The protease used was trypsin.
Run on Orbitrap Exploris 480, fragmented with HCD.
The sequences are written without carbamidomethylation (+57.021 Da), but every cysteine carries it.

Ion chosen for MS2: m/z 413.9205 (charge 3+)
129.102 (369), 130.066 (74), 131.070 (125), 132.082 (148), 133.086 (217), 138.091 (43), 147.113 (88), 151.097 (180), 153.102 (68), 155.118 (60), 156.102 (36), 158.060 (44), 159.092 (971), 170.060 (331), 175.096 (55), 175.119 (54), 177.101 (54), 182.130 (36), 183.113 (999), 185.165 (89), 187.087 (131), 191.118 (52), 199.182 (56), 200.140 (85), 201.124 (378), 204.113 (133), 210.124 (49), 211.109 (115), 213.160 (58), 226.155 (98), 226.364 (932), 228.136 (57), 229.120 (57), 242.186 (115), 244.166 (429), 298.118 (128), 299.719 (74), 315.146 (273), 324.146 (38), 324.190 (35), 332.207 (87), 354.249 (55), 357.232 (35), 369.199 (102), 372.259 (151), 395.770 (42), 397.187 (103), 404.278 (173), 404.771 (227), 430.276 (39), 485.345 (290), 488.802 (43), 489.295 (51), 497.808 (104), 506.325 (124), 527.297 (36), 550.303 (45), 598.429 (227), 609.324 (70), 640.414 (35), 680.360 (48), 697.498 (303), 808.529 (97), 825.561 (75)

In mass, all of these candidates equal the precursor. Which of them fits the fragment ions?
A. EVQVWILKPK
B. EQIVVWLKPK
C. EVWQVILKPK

C, peptide EVWQVILKPK. How many b and y ions does each candidate match? 8 for A, 4 for B and 10 for C.

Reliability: confident, 99%
Assignments: 147.113 is y1 | 244.166 is y2 | 372.259 is y3 | 485.345 is y4 | 598.429 is y5 | 299.719 is y5++ | 697.498 is y6 | 825.561 is y7 | 506.325 is y8++ | 229.120 is b2 | 129.102 is y1-H2O | 226.155 is y2-H2O | 354.249 is y3-H2O | 808.529 is y7-NH3 | 404.771 is y7-NH3++ | 497.808 is y8-NH3++ | 211.109 is b2-H2O | 397.187 is b3-H2O | 201.124 is a2 | 527.297 is internal WQVI | 159.092 is imm W